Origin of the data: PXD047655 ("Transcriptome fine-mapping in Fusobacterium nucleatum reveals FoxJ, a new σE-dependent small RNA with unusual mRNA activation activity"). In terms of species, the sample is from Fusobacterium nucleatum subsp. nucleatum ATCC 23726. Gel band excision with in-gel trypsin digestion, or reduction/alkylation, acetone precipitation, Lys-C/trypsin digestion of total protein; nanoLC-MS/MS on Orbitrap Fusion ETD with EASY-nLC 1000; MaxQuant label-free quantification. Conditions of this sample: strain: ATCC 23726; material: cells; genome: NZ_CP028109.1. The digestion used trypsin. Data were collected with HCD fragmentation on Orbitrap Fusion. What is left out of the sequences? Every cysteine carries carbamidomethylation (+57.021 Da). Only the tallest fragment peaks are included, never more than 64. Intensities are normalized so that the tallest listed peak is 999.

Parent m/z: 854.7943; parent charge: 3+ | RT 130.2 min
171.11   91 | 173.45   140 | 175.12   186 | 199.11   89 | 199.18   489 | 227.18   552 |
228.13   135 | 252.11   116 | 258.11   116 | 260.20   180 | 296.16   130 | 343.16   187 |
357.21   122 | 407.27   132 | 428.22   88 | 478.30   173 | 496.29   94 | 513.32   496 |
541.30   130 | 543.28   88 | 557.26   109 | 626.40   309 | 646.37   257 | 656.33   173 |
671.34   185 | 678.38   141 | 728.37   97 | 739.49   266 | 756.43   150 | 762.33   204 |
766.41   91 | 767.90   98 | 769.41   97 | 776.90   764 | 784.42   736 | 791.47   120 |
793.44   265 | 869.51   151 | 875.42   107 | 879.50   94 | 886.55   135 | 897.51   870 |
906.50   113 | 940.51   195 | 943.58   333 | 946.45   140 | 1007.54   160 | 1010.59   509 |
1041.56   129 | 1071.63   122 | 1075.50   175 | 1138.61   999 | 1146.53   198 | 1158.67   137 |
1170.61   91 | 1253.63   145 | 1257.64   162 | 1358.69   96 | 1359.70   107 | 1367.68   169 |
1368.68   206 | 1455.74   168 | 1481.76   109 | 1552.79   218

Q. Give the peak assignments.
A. 260.20 y2 +LK; 407.27 y3 +F; 478.30 y4 +A; 678.38 y6 +AE; 791.47 y7 +L; 906.50 y8 +D; 1007.54 y9 +T; 1170.61 y10 +Y; 1257.64 y11 +S; 1358.69 y12 +T; 1455.74 y13 +P; 728.37 y13(2+); 1552.79 y14 +P; 776.90 y14(2+); 357.21 b3 +KDI; 543.28 b5 +GE; 671.34 b7 +AG; 784.42 b8 +L; 897.51 b9 +I; 1010.59 b10 +I; 767.90 y14-18(2+); 199.11 b4-17(2+); 766.41 b8-18; 879.50 b9-18; 769.41 b15-18(2+); 756.43 a8; 869.51 a9; 171.11 int(IG); 199.18 int(LI-28); 227.18 int(LI); 296.16 int(PPT); 1359.70 y12 M+1

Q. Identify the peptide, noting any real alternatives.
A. KDIGEAGLIIPPTSYTDLAEAFLK (99%)
Likely also present: AGEADLVIAGGTESMSGAGFILPGAIR, charge 3, m/z 854.11; its peaks: 175.12 y1; 258.11 b3; 513.32 y5; 557.26 b6; 626.40 y6; 656.33 b7; 739.49 y7; 886.55 y8; 943.58 y9; 1071.63 y11; 1158.67 y12